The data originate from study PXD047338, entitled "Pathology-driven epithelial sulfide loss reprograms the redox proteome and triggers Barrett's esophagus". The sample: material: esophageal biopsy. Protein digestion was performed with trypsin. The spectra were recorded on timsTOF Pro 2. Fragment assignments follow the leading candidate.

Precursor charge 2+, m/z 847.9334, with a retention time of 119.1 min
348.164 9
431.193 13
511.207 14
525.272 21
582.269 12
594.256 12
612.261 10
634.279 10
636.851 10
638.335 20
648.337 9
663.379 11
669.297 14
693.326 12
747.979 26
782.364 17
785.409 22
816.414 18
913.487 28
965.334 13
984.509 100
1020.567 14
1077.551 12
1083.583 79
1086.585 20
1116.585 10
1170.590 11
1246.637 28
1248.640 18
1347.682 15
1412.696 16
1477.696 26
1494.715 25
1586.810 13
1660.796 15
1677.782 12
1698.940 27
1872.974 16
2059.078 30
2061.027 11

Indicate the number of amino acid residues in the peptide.
Peptide length = 14 residues.

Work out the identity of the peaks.
y4 525.272
y5 +L 638.335
y6 +F 785.409
y7 +Q 913.487
y8 +A 984.509
y9 +V 1083.583
y10 +Y 1246.637
y11 +T 1347.682
y12 +M(+15.99) 1494.715
b3 +SIM(+15.99) 348.164
b5 +TY 612.261
b7 +VA 782.364
b10 +QFL 1170.590
y12-NH3 1477.696
b4-H2O 431.193
b5-H2O 594.256
b6-H2O 693.326

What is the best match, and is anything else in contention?
SIM(+15.99)TYVAQFLQYSK, 0.90